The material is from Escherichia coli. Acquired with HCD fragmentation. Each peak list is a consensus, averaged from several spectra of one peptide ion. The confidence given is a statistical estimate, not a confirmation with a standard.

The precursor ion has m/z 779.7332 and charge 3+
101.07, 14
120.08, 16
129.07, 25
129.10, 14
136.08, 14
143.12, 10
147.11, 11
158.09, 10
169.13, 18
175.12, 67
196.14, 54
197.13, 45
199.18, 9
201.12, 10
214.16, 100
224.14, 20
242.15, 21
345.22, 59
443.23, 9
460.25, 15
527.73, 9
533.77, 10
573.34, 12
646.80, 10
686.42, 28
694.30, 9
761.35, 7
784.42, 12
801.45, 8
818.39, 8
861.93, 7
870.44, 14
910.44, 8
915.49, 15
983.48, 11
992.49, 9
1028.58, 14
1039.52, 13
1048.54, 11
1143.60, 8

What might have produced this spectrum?
QIIGADGLIFQDLNDLIDAVR with a potassium ion in place of a proton (+37.956 Da); the site is not settled
Confidence in the match: secure, 99%

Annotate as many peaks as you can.
101.07 a1, 120.08 F immonium, 129.07 int. GA, 158.09 y1-17, 175.12 y1, 214.16 a2, 224.14 b2-18, 242.15 b2, 345.22 y3, 443.23 y4-17, 460.25 y4, 573.34 y5, 686.42 y6, 784.42 y7-17, 801.45 y7, 915.49 y8, 983.48 y18-17^2, 1028.58 y9, 1039.52 y19-18^2, 1048.54 y19^2, 1143.60 y10

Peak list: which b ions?
b2.

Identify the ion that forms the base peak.
The signal at m/z 214.16 corresponds to a2, namely the first 2 residues (QI), charge 1+, minus CO.